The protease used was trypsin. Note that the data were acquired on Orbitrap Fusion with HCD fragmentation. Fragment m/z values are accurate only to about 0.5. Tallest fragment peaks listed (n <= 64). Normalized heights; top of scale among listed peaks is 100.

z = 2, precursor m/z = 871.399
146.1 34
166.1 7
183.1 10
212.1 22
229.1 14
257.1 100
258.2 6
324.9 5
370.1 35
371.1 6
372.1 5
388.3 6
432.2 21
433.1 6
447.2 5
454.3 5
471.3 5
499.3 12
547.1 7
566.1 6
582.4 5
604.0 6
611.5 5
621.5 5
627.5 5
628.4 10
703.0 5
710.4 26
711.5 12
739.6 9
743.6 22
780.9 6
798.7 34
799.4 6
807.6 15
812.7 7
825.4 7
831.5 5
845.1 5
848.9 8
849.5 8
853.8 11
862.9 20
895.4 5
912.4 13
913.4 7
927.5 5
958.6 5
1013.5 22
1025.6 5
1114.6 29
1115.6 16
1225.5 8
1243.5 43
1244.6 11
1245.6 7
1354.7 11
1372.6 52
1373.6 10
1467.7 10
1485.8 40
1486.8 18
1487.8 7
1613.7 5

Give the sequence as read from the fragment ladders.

The precursor appears at m/z 871.399 with charge 2+; its neutral mass is 1740.783 Da.

y fragments, read from the C-terminus, starting with one water and one proton (19.018):
y ion 432.2: +413.2 = an unread stretch
y ion 547.1: +114.9 = D
y ion 710.4: +163.3 = Y
y ion 825.4: +115.0 = D
y ion 912.4: +87.0 = S
y ion 1013.5: +101.1 = T
y ion 1114.6: +101.1 = T
y ion 1243.5: +128.9 = E
y ion 1372.6: +129.1 = E
y ion 1485.8: +113.2 = L/I
y ion 1613.7: +127.9 = K/Q
The last y ion falls 128.1 short of MH+, which corresponds to A with the terminal +57.02

b series read N-terminus first; origin at a proton (1.007):
b2 257.1: +256.1 = perhaps K/Q + K/Q
b3 370.1: +113.0 = L/I
b4 499.3: +129.2 = E
b5 628.4: +129.1 = E

Sequence with mass gaps: [+57.0215]-A(K/Q)LEETTSDYD[413.2 Da]. Leu and Ile weigh the same, so both are written L.

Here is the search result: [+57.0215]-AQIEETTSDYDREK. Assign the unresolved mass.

- REK: calculated 413.239, observed 413.2
The whole peptide comes to 1740.780 Da, against 1740.783 measured.

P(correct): 0.85
Labelled peaks: 229.1 = a2 | 257.1 = b2 | 370.1 = b3 | 371.1 = b3 M+1 | 432.2 = y3 | 433.1 = y3 M+1 | 471.3 = a4 | 499.3 = b4 | 547.1 = y4 | 611.5 = b5-NH3 | 628.4 = b5 | 710.4 = y5 | 711.5 = y5 M+1 | 743.6 = y12 2+ | 798.7 = b13 2+ or y13-H2O 2+ | 807.6 = y13 2+ | 825.4 = y6 | 895.4 = y7-NH3 | 912.4 = y7 | 913.4 = y7 M+1 | 1013.5 = y8 | 1114.6 = y9 | 1115.6 = y9 M+1 | 1225.5 = y10-H2O | 1243.5 = y10 | 1244.6 = y10 M+1 | 1354.7 = y11-H2O | 1372.6 = y11 | 1373.6 = y11 M+1 | 1467.7 = y12-H2O | 1485.8 = y12 | 1486.8 = y12 M+1 | 1613.7 = y13